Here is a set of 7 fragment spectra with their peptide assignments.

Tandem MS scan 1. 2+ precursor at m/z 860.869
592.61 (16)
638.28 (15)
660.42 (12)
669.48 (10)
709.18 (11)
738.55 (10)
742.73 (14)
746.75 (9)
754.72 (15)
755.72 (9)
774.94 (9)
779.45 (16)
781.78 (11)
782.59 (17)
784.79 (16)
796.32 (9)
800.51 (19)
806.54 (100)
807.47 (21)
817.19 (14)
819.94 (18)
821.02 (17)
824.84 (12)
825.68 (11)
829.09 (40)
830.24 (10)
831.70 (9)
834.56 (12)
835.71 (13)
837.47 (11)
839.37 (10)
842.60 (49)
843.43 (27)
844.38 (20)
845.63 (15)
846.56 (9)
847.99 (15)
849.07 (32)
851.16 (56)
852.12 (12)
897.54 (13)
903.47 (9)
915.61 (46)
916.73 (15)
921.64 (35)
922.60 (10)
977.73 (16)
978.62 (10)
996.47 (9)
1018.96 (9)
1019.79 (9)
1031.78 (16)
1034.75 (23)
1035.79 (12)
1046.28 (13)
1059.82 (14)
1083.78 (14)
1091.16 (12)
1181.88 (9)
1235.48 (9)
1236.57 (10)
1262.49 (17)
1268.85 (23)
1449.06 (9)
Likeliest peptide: TGFFSM(+15.99)LDPASM(+15.99)NDR
Probability correct: 0.99
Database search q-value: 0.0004
Identified fragments:
- 806.54: y7
- 915.61: b8
- 921.64: y8
- 1034.75: y9
- 1268.85: y11
- 807.47: y7 13C
- 800.51: b7
- 782.59: b7-H2O
- 638.28: y5
- 916.73: b8 13C
- 1083.78: b10
- 897.54: b8-H2O
- 1035.79: y9 13C
- 922.60: y8 13C
- 669.48: b6-H2O
- 1181.88: y10

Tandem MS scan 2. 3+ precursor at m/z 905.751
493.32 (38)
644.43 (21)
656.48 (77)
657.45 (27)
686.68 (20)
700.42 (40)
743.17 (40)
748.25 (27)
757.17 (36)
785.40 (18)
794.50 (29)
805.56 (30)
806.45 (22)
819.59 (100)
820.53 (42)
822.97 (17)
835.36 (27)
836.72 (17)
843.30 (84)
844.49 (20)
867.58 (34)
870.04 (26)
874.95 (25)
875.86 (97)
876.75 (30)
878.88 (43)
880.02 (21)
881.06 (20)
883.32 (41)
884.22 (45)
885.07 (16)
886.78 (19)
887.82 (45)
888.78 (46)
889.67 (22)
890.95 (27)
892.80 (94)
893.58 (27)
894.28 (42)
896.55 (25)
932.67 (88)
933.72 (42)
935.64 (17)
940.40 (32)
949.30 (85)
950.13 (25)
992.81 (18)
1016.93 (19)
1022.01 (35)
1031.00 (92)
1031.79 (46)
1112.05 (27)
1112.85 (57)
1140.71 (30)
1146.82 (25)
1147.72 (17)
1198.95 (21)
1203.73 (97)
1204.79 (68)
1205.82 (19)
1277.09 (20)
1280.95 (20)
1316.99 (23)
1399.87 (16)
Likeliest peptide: VHEEEGITEDM(+15.99)LLGDVLYYGDSSK
Probability correct: 0.90
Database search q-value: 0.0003
Identified fragments:
- 819.59: y7
- 1203.73: y11
- 892.80: b16²⁺
- 932.67: y8
- 949.30: b17²⁺
- 843.30: b15²⁺
- 656.48: y6
- 1204.79: y11 13C
- 820.53: y7 13C
- 933.72: y8 13C
- 700.42: b12²⁺
- 493.32: y5
- 757.17: b13²⁺
- 1140.71: b20²⁺
- 794.50: b7
- 657.45: y6 13C
- 748.25: b13-H2O²⁺
- 1112.05: b19²⁺
- 1146.82: y10
- 1316.99: y12
- 785.40: b14²⁺
- 1147.72: y10 13C
- 1399.87: b12

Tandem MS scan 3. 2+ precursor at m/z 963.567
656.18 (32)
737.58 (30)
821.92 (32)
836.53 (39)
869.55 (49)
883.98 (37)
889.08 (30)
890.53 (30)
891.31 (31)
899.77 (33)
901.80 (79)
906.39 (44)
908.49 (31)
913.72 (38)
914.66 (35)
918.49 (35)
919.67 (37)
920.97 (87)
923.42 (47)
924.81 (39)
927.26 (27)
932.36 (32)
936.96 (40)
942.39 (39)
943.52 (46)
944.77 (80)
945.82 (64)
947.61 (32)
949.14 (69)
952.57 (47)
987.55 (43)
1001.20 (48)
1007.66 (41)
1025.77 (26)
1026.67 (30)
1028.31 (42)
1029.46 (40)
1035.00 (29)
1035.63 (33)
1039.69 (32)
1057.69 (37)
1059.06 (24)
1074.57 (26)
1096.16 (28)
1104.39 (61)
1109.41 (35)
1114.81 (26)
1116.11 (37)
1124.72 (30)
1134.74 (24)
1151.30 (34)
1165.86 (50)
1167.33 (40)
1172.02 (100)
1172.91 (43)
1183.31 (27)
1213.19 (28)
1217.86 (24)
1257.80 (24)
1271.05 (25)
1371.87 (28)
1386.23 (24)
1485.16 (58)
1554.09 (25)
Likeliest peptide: GIGTLVDVGGGVGTSLAVILK
Probability correct: 0.99
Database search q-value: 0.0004
Identified fragments:
- 1172.02: y13
- 901.80: y9
- 1485.16: y16
- 869.55: b10
- 1172.91: y13 13C
- 1057.69: y11
- 737.58: b8-H2O
- 1025.77: b12
- 1114.81: y12
- 1554.09: b18
- 1271.05: y14
- 1386.23: y15

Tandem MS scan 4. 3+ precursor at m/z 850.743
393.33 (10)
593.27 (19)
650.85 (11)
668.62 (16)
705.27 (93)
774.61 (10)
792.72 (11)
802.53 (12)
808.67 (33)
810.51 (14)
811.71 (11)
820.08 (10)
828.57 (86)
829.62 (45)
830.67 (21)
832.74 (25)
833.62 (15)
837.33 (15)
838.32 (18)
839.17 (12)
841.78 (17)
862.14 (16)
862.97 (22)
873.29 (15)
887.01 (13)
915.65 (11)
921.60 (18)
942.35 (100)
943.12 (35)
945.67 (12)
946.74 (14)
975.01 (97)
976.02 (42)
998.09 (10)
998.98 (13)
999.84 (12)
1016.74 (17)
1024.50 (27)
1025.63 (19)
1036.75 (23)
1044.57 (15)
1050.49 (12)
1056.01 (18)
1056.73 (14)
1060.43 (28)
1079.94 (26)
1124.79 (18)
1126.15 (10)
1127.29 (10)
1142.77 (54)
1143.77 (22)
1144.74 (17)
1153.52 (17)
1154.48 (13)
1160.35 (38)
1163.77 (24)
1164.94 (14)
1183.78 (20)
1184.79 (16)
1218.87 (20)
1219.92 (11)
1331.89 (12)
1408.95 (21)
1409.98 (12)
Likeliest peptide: VQIVDLC(+57.02)PGC(+57.02)PGAFDLSQEAFAR
Probability correct: 0.99
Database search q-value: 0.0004
Identified fragments:
- 942.35: y17²⁺
- 705.27: y13²⁺
- 828.57: b7
- 1142.77: b10
- 829.62: b7 13C
- 808.67: y7
- 1079.94: b20²⁺
- 1036.75: y9
- 1143.77: b10 13C
- 1408.95: y13
- 1183.78: y10
- 1124.79: b10-H2O
- 921.60: y8
- 1153.52: b21²⁺ or y21-H2O²⁺
- 1184.79: y10 13C
- 668.62: b6
- 862.14: y16²⁺
- 1409.98: y13 13C
- 915.65: b17²⁺
- 393.33: y3

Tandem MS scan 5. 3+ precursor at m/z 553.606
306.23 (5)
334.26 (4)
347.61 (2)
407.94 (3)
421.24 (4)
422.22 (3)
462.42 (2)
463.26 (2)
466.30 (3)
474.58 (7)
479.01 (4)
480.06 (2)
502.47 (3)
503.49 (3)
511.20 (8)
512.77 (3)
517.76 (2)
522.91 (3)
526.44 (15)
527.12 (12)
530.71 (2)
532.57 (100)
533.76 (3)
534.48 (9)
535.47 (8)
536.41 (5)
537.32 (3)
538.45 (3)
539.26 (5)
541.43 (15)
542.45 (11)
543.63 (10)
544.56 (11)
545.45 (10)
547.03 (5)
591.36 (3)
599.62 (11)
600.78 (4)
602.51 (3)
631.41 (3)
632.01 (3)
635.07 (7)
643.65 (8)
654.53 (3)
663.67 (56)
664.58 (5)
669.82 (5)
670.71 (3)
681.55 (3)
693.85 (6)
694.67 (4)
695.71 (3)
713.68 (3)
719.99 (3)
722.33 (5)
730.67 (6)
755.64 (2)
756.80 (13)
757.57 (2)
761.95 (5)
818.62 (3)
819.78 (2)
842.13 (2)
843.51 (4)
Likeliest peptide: M(+15.99)WGALQDM(+15.99)PHLLSK
Probability correct: 0.99
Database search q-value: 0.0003
Identified fragments:
- 663.67: y12²⁺
- 756.80: b13²⁺ or y13²⁺
- 599.62: y10²⁺
- 334.26: b2

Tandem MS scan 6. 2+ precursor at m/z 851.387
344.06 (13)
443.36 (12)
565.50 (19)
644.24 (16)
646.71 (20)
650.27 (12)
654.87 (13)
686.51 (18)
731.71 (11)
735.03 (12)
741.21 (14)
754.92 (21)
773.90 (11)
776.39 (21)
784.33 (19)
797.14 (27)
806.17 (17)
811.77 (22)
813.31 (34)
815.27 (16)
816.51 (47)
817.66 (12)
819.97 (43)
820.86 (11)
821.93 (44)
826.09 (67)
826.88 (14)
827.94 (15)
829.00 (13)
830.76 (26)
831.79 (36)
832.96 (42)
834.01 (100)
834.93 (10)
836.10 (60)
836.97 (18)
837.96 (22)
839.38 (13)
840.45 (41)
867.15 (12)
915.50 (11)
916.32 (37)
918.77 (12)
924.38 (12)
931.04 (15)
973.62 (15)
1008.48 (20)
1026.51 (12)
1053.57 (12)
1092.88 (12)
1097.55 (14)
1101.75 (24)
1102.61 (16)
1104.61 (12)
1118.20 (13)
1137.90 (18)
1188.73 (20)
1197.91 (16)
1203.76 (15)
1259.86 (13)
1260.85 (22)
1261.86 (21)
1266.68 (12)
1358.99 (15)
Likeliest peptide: SANAVASNM(+15.99)QFEFNR
Probability correct: 0.90
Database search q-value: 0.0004
Identified fragments:
- 840.45: y6
- 1101.75: y8
- 1188.73: y9
- 565.50: y4
- 1102.61: y8 13C
- 973.62: b10-NH3
- 1358.99: y11
- 1259.86: y10
- 443.36: b5
- 1266.68: b12

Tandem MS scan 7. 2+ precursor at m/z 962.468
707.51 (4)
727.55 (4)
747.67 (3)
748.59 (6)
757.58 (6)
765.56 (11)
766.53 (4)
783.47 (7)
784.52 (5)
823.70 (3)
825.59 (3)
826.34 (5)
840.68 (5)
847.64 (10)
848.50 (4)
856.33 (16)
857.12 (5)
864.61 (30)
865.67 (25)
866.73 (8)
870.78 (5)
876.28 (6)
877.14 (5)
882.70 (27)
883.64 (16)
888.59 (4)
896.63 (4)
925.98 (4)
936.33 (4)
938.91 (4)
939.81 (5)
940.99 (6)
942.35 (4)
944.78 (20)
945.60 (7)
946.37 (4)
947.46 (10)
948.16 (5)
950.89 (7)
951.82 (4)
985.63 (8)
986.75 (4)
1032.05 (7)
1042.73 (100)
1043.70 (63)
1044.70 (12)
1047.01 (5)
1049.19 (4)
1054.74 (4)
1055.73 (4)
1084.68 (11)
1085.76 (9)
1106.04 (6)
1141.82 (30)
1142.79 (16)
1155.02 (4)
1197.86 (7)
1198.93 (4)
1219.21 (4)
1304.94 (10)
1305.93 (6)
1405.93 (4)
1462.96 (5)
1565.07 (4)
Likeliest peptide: NVFTGTYVPSTGFTGGYR
Probability correct: 0.90
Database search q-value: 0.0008
Identified fragments:
- 1042.73: y10
- 1043.70: y10 13C
- 864.61: b8-H2O
- 1141.82: y11
- 882.70: b8
- 883.64: b8 13C
- 856.33: y16²⁺
- 1142.79: y11 13C
- 765.56: b7-H2O
- 1304.94: y12
- 783.47: b7
- 1305.93: y12 13C
- 757.58: y7
- 840.68: y8-H2O
- 1462.96: y14
- 1405.93: y13

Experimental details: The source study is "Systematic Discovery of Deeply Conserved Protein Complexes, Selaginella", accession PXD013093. Derived from Selaginella moellendorffii. Digestion protease: trypsin. Spectrometer: Orbitrap Fusion Lumos. Fragment tolerance: 0.5 m/z.